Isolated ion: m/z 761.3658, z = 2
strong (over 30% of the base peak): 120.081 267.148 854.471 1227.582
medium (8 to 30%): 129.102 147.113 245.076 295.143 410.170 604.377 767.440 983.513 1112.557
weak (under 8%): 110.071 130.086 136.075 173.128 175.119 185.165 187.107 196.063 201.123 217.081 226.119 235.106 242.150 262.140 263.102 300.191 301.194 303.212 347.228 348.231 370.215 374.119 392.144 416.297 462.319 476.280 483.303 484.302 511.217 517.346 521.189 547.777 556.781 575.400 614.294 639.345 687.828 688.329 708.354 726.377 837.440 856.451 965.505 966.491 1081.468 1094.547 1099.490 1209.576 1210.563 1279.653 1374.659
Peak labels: y1 +K at 147.113 | y2 +R at 303.212 | y3 +L at 416.297 | y4 +T at 517.346 | y5 +S at 604.377 | y6 +Y at 767.440 | y7 +S at 854.471 | y8 +E at 983.513 | y9 +E at 1112.557 | y9^2+ at 556.781 | y10 +D at 1227.582 | y10^2+ at 614.294 | y11 +F at 1374.659 | y11^2+ at 687.828 | b2 +FF at 295.143 | b3 +D at 410.170 | y1-H2O at 129.102 | y1-NH3 at 130.086 | y7-NH3 at 837.440 | y8-H2O at 965.505 | y8-NH3 at 966.491 | y9-H2O at 1094.547 | y9-H2O^2+ at 547.777 | y10-H2O at 1209.576 | y10-NH3 at 1210.563 | a2 at 267.148 | internal ES at 217.081 | internal FD-CO at 235.106 | internal DE at 245.076 | internal FD at 263.102 | internal DEE at 374.119 | internal FDE at 392.144 | internal FDEE at 521.189 | immonium F at 120.081 | immonium Y at 136.075 | y11^2+ 13C at 688.329
Best match: FFDEESYSTLRK (99%)
Formula: C69H100N16O23 | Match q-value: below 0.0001

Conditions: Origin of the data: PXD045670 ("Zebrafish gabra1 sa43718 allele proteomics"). Species of origin: Danio rerio. Sample conditions: material: whole brain homogenate. The protease here was trypsin. Note that the instrument was Q Exactive.